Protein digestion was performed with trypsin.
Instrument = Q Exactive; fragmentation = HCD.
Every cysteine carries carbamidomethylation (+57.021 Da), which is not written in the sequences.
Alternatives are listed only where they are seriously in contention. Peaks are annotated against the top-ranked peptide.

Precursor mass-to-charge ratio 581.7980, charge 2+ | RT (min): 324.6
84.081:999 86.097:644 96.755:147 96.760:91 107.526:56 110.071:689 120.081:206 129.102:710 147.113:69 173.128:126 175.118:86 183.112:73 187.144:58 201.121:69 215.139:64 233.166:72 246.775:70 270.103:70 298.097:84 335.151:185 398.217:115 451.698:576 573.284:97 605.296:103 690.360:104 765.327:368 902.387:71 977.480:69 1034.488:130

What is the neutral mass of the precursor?
1161.581 Da, obtained as 2 × (m/z − 1.00728).

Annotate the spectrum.
- 84.081: K-17 immonium
- 86.097: L/I immonium
- 175.118: y(1)
- 335.151: y(2)
- 573.284: precursor-17^2
- 690.360: y(5)
- 977.480: y(8)
- 1034.488: y(9)

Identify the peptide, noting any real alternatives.
  KGTGEILECR, 0.99